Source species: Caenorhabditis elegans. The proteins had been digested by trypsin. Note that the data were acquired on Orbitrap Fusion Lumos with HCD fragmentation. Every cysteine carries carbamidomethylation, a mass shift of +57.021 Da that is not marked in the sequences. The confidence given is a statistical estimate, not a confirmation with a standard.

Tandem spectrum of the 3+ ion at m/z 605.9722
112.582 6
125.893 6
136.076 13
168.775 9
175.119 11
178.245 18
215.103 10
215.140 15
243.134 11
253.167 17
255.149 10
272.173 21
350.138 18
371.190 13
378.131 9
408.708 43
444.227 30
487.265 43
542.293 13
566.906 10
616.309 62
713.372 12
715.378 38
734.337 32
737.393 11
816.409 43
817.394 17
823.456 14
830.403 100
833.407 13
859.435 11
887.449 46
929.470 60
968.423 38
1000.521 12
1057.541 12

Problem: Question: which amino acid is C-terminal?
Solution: Arginine, i.e. R.

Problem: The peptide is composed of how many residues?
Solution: The peptide has 17 residues.

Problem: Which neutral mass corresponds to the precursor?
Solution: 1814.895 Da = 3 × (m/z − 1.00728).

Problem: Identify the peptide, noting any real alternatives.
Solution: IRPASSM[Oxidation]GAVDVESQPR (confidence 99%)

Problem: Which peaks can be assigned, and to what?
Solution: 175.119 y1+, 215.103 VD internal, 253.167 b2-NH3+, 255.149 y2-NH3+, 272.173 y2+, 371.190 b7-H2O++, 408.708 b8++, 444.227 b9++, 487.265 y4+, 616.309 y5+, 715.378 y6+, 816.409 b8+, 830.403 y7+, 887.449 b9+, 929.470 y8+, 1000.521 y9+, 1057.541 y10+

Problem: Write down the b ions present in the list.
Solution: b8 and b9.